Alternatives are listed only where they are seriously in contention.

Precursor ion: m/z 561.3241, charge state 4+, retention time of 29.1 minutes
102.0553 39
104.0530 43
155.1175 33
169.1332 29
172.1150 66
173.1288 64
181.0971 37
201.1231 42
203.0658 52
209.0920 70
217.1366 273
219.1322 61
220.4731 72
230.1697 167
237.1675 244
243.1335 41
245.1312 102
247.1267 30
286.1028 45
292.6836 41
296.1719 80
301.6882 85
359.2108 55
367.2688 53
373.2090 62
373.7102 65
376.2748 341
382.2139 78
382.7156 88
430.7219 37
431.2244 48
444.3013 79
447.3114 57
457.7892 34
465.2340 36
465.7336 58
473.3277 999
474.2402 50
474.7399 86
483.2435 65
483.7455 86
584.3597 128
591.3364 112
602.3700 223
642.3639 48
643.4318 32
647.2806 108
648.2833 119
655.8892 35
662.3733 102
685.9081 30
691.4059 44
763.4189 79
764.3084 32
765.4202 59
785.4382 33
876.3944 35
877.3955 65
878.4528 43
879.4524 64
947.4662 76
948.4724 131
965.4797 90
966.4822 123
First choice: [TMT6plex]-ETPK[TMT6plex]PEAVAMGAPEK[TMT6plex] [0.80]; else [TMT6plex]-ETPK[TMT6plex]PEAVAMGAEPK[TMT6plex] [0.15]
These differ by one swap of neighbours.
Neutral mass: 2241.267 Da
Marked peaks under the best match: 102.0553 [immonium E] | 104.0530 [immonium M] | 230.1697 [whole tag] | 292.6836 [y3-H2O(2+)] | 301.6882 [y3(2+)] | 359.2108 [b1] | 376.2748 [y1] | 457.7892 [b4(2+)] | 584.3597 [y3-H2O] | 602.3700 [y3] | 655.8892 [b8(2+)] | 691.4059 [b9(2+)] | 785.4382 [b11(2+)]

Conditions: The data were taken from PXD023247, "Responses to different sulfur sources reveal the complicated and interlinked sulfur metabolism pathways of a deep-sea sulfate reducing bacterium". This one is from Oceanidesulfovibrio marinus. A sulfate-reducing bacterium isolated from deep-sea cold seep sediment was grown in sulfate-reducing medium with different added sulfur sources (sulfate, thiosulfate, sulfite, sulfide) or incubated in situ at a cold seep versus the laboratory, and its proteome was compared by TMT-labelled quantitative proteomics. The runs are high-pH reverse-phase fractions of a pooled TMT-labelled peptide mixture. Conditions of this sample: run type: fraction series; strain: CS1; material: cells. Proteins were cut into peptides with trypsin. Spectra from Q Exactive Plus, fragmentation method HCD.